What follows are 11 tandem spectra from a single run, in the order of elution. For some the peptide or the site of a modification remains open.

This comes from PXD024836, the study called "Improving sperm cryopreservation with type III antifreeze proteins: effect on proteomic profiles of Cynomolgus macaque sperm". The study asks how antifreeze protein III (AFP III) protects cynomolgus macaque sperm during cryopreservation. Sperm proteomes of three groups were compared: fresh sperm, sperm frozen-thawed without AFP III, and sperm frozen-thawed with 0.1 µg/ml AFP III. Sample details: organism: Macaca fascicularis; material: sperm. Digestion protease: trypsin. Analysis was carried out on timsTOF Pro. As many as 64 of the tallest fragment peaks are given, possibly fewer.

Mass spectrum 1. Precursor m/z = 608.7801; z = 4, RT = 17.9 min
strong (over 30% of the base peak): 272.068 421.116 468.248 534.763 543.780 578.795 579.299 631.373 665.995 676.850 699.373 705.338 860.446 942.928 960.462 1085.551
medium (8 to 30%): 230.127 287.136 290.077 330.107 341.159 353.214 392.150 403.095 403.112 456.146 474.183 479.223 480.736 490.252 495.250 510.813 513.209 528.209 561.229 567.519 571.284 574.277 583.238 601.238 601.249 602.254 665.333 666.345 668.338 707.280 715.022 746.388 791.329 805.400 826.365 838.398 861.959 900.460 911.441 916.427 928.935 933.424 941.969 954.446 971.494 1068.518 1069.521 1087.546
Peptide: EC(+57.02)MEC(+57.02)LEKPVAPQNDKNEIK
Probability: 0.90
Error: -11.0 ppm | Neutral mass: 2431.091 Da
Interpreted peaks: 272.068 [b2-18], 290.077 [b2], 403.112 [b3-18], 421.116 [b3], 534.763 [y9-17^2+], 578.795 [y10^2+], 579.299 [y10^2+ isotope], 631.373 [y5], 668.338 [y12-17^2+], 676.850 [y12^2+], 715.022 [y18^3+], 746.388 [y6], 860.446 [y7], 861.959 [y15^2+], 941.969 [y16^2+], 1068.518 [y9-17], 1069.521 [y9-17 isotope], 1085.551 [y9]

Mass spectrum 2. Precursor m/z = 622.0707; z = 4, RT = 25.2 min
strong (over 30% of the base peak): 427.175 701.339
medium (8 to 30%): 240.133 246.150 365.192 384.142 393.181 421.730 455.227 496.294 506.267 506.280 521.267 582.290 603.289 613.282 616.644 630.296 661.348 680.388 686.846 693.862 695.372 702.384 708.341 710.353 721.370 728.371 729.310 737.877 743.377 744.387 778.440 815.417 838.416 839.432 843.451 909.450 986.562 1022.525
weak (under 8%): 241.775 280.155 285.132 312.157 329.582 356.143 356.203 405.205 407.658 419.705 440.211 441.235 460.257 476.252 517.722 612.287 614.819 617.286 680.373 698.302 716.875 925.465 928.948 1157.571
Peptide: EKPSIFHQQALPGTHIPEEAQK
Probability: 0.90
Error: -9.0 ppm | Neutral mass: 2484.254 Da
Interpreted peaks: 240.133 [b2-18], 356.143 [int PEE], 393.181 [int PGTH], 427.175 [int PEEA], 476.252 [y8^2+], 506.267 [int PGTHI], 686.846 [y13-18^2+], 701.339 [y6], 702.384 [b6], 710.353 [int PSIFHQ], 743.377 [y20^3+], 815.417 [y15-17^2+], 839.432 [b7], 1022.525 [y18^2+]

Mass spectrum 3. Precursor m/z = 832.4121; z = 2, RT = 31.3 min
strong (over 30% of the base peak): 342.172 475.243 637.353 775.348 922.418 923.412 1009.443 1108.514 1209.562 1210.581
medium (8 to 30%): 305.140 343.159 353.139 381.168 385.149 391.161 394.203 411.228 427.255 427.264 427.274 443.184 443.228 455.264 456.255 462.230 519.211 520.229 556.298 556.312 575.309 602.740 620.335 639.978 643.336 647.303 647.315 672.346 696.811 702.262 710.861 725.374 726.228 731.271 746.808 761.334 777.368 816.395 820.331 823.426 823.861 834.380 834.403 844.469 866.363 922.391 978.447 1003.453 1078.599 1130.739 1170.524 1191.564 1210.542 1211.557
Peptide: INNITVSFEGNPSGSK
Probability: 0.90
Error: -7.0 ppm | Neutral mass: 1662.810 Da
Interpreted peaks: 342.172 [b3], 427.264 [a4], 455.264 [b4], 475.243 [y5], 556.312 [b5], 637.353 [b6-18], 725.374 [b7-17], 775.348 [y8], 922.418 [y9], 1009.443 [y10], 1108.514 [y11], 1191.564 [y12-18], 1209.562 [y12]

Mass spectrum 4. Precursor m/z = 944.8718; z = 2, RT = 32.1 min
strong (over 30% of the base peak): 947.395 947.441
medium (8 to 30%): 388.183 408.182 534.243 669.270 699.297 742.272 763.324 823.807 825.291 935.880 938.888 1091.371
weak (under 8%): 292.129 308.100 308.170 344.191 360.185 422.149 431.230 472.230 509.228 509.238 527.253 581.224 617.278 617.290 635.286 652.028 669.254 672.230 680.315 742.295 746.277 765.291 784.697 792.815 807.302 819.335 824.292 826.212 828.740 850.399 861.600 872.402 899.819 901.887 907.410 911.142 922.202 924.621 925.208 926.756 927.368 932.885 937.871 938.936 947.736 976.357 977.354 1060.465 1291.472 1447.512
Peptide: ELYQTYDFC(+57.02)C(+57.02)TNM(+15.99)K
Probability: 0.90
Error: -9.9 ppm | Neutral mass: 1887.729 Da
Interpreted peaks: 344.191 [y3-64], 388.183 [b3-18], 509.238 [y4], 617.290 [b5-18], 669.254 [y10-18^2+], 669.270 [y5], 742.295 [y11^2+], 823.807 [y12^2+], 935.880 [precursor-18^2+], 976.357 [y7], 1060.465 [b8]

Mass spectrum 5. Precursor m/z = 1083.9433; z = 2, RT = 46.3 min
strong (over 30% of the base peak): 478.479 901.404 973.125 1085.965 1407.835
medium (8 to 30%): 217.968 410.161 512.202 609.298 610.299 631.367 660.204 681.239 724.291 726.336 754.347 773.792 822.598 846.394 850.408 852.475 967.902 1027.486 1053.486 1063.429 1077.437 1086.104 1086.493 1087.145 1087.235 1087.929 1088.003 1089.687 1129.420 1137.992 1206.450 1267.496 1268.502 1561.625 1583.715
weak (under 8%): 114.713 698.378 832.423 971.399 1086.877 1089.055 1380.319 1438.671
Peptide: SFNYIEFHC(+57.02)NMDGYVDR
Probability: 0.90
Error: -9.9 ppm | Neutral mass: 2165.872 Da
Interpreted peaks: 609.298 [y5], 754.347 [b6], 901.404 [b7], 1129.420 [y9]

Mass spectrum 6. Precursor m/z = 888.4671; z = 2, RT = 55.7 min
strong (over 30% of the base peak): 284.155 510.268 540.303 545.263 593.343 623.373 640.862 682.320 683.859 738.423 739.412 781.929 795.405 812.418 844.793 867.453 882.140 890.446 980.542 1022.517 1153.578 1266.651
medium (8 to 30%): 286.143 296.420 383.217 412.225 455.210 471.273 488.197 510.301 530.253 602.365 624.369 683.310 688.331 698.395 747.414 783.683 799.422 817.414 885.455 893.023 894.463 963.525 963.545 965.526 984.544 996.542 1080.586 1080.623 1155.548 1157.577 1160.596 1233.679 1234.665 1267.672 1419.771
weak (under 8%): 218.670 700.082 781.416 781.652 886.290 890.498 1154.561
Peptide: VDPVVIMQVIHPDGTR
Probability: 0.90
Error: -11.4 ppm | Neutral mass: 1774.920 Da
Interpreted peaks: 284.155 [a3], 510.301 [b5], 545.263 [y5], 623.373 [b6], 682.320 [y6], 781.416 [y14^2+], 795.405 [y7], 894.463 [y8], 963.525 [b9-18], 1022.517 [y9], 1153.578 [y10], 1266.651 [y11]

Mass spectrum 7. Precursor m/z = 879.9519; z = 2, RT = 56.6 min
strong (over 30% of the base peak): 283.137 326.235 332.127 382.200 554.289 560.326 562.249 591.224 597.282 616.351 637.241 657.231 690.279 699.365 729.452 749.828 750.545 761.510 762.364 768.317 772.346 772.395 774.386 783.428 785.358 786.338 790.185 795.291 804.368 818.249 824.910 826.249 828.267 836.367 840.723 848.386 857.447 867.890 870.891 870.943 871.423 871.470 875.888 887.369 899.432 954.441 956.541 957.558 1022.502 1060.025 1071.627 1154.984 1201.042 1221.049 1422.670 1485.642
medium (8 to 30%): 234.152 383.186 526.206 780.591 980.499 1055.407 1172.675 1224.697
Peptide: QSNC(+57.02)VTLLDLNQVVR
Probability: 0.60
Close rivals: none of these, 0.40
Neutral mass: 1757.889 Da
Interpreted peaks: 690.279 [b6], 785.358 [b7-18], 786.338 [b7-17], 870.943 [precursor-18^2+], 899.432 [b8-17], 956.541 [y8]

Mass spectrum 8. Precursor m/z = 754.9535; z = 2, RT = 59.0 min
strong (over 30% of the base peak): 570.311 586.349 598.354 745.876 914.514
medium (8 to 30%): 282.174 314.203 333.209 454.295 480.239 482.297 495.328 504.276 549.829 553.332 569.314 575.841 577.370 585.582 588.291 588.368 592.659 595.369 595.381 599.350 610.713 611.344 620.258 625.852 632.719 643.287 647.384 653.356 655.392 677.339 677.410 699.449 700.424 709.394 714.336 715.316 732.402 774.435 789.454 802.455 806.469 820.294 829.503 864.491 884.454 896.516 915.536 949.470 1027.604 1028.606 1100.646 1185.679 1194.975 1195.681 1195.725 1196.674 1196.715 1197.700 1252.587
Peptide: VTLPAISQIPGVSVK
Probability: 0.99
Error: -3.3 ppm | Neutral mass: 1507.892 Da
Interpreted peaks: 314.203 [b3], 333.209 [y3], 482.297 [b5], 549.829 [y11^2+], 577.370 [b6-18], 586.349 [y6], 595.381 [b6], 598.354 [y12^2+], 699.449 [y7], 896.516 [y9-18], 914.514 [y9], 1027.604 [y10], 1195.725 [y12]

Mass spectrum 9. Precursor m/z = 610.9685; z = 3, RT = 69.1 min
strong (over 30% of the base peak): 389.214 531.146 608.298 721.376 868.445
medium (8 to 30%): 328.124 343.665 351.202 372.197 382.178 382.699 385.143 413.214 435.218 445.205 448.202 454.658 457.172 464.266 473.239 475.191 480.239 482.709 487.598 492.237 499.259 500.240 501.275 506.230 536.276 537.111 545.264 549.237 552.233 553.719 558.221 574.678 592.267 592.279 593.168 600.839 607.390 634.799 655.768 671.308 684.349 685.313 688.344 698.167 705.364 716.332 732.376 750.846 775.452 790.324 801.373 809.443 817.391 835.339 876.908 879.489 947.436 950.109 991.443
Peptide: QFLQGQNFFLQEFGK
Probability: 0.90
Error: -14.4 ppm | Neutral mass: 1829.884 Da
Interpreted peaks: 351.202 [y3], 389.214 [b3], 480.239 [y4], 499.259 [b4-18], 500.240 [b4-17], 608.298 [y5], 721.376 [y6], 868.445 [y7]

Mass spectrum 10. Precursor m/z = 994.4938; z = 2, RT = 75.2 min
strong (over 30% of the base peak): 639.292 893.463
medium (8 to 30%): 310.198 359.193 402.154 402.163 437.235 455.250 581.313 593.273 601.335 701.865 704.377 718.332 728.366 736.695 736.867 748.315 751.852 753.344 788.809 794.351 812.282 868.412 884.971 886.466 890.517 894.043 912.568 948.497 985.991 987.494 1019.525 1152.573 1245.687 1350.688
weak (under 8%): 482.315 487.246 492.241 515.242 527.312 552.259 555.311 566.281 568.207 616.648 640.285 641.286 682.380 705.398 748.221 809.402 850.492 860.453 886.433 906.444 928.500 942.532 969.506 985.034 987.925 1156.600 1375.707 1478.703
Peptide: DSPPIEPGLLTAETFSWK
Probability: 0.90
Error: -10.5 ppm | Neutral mass: 1986.973 Da
Interpreted peaks: 437.235 [int PPIE], 492.241 [b5-18], 639.292 [b6], 718.332 [b7-18], 868.412 [y7], 893.463 [y16^2+], 906.444 [b9], 985.991 [precursor-17^2+], 1019.525 [b10]

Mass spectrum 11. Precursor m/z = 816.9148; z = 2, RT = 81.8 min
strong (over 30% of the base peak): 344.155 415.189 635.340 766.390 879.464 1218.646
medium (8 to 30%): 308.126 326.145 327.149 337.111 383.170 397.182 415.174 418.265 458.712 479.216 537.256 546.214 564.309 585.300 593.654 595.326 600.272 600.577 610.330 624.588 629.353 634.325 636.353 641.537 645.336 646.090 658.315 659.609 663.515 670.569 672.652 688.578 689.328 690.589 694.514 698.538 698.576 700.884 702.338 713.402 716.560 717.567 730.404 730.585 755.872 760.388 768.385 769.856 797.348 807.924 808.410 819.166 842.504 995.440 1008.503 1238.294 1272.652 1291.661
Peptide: NTQAPLELMAEFLR
Probability: 0.99
Error: -11.7 ppm | Neutral mass: 1631.815 Da
Interpreted peaks: 326.145 [b3-18], 344.155 [b3], 397.182 [b4-18], 415.189 [b4], 564.309 [y4], 635.340 [y5], 636.353 [y11-18^2+], 645.336 [y11^2+], 766.390 [y6], 807.924 [precursor-18^2+], 808.410 [precursor-17^2+], 879.464 [y7], 1008.503 [y8], 1218.646 [y10], 1272.652 [y11-17]